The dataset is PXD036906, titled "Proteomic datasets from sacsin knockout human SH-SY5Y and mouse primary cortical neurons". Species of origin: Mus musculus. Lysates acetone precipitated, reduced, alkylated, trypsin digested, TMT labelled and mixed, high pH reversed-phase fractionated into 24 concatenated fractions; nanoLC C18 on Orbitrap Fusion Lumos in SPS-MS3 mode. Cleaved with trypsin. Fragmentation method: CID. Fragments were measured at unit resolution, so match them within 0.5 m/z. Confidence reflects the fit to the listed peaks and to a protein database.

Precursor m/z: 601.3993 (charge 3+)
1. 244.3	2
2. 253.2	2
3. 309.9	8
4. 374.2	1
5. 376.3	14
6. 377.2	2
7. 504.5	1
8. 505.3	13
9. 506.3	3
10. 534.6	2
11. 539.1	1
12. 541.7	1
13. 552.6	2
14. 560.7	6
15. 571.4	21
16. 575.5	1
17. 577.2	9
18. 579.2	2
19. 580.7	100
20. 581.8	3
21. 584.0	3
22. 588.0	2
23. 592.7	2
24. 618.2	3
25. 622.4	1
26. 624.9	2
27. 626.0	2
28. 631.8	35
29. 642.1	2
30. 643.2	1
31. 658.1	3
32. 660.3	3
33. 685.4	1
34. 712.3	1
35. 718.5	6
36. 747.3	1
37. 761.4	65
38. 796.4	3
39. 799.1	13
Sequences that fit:
1) [TMT6plex]-SVARIAK[TMT6plex]LEK[TMT6plex] (0.90)
Modified residues: a TMT 6/10/11-plex tag on the N-terminus, a TMT 6/10/11-plex tag on K7 and a TMT 6/10/11-plex tag on K10; Formula: C73[13C]12H151N18[15N]3O20; Precursor error: +0.2 ppm; Explained intensity: 48%; Bond coverage: 4 of 9; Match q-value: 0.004; Protein: Large ribosomal subunit protein eL8 (Rpl7a, P12970); Location: 246-255; Organism: Mus musculus; Neutral mass: 1801.176 Da; Residues whose order the peaks leave open: S1-R4, I5-K7
Marked peaks: 309.9 = y3++, 376.3 = y1, 377.2 = y1 13C, 505.3 = y2, 506.3 = y2 13C, 571.4 = y6-H2O++, 580.7 = y6++, 584.0 = b7-H2O++, 618.2 = y3